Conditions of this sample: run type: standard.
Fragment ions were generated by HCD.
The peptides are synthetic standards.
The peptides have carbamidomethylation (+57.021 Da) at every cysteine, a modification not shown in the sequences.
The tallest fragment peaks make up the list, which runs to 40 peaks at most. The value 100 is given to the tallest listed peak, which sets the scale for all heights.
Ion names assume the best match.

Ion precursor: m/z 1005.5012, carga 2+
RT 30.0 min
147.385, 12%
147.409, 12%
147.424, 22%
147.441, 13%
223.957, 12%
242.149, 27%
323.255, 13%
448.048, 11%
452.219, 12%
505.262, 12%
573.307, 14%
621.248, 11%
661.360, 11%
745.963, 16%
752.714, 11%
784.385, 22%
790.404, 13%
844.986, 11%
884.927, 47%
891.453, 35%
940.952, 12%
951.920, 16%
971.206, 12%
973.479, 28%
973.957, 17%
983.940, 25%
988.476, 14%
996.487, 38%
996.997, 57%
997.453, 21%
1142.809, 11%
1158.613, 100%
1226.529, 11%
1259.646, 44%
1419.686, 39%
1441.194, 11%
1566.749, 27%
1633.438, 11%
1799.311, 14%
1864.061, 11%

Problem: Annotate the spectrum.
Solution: y5 = 505.262 | y6 = 661.360 | y7 = 790.404 | y8 = 891.453 | y11 = 1158.613 | y12 = 1259.646 | y13 = 1419.686 | y14 = 1566.749 | y16++ = 884.927 | b2 = 242.149 | y9-NH3 = 973.479 | b5-H2O = 573.307 | p-H2O++ = 996.487 | p-NH3++ = 996.997

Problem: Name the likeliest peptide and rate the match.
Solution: LQTTFCTPAVTERPSSSK [99%]

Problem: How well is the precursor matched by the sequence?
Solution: Compared with the calculated m/z (1005.5017), the error amounts to -0.5 ppm.